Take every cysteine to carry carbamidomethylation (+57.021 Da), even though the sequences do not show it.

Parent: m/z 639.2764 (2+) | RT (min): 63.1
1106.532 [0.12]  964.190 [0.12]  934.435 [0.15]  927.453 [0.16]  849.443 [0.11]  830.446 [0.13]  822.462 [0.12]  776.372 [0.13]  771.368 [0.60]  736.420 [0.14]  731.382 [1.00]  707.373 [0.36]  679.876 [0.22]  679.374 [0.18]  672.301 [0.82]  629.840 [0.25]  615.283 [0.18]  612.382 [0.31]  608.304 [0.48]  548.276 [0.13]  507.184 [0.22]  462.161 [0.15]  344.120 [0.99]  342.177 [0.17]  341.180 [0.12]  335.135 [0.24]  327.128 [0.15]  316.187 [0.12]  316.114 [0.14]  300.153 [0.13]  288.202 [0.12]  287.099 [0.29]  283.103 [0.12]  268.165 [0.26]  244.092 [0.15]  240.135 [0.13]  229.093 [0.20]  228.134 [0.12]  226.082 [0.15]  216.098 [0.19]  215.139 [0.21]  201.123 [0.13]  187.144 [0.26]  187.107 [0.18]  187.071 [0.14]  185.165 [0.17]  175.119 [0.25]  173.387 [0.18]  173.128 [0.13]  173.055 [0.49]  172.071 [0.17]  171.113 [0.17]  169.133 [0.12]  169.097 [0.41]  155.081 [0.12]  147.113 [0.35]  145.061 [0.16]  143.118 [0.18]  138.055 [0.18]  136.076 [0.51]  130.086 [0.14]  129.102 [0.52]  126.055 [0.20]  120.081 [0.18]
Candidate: (carb)-ENGYVGGYM(ox)TK (prob. 90%)
Theoretical neutral mass: 1276.5394 Da; Matched intensity: 43%; Bond coverage: 7 of 10; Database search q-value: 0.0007; Observed mass: 1276.538 Da; Residues the ladder does not order: G7-T10
Assignments: y1 = 147.113; y5 = 615.283; y6 = 672.301; y7 = 771.368; y8 = 934.435; b1 = 173.055; b2 = 287.099; b3 = 344.120; b4 = 507.184; y1-H2O = 129.102; y1-NH3 = 130.086; y6-CH4SO = 608.304; y7-CH4SO = 707.373; y9-CH4SO = 927.453; a1 = 145.061; internal-NGY = 335.135; imm Y = 136.076

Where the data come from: Recorded for this sample: organism: human gut microbiota; material: fecal microbes (stool). Enzyme: trypsin. For these measurements the instrument was Orbitrap Fusion and fragmentation was done by HCD.